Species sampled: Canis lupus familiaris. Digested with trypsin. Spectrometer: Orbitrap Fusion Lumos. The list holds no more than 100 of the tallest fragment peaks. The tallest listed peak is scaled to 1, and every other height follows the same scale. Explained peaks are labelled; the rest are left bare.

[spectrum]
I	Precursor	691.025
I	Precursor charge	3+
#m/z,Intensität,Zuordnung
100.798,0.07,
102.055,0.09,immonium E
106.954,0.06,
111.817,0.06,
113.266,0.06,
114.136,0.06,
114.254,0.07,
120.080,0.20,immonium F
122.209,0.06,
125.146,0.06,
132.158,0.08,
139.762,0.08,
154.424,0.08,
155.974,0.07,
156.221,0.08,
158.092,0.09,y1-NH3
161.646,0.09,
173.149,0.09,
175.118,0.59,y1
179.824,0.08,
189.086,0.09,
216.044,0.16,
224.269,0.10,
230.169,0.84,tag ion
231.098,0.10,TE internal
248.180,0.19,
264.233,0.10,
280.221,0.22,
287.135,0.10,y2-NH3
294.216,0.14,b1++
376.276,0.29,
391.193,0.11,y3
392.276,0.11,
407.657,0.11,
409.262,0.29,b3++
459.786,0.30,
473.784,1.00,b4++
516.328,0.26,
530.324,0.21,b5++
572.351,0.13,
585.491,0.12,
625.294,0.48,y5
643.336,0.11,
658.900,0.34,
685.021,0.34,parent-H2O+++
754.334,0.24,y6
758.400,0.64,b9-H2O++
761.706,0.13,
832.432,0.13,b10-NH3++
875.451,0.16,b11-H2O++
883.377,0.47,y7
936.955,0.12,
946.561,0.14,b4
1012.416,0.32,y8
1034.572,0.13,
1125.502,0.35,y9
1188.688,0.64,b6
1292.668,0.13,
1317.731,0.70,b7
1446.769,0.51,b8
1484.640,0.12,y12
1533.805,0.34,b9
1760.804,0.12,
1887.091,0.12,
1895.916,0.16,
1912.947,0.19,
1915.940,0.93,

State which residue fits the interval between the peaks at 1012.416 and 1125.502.
The residue mass of leucine or isoleucine (L/I) is 113.084, which matches the gap of 113.086.

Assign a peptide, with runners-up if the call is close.
(+229.16)-K(+229.16)TEELEEESFSER
Certainty: near certain

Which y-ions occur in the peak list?
y1, y3, y5, y6, y7, y8, y9 and y12.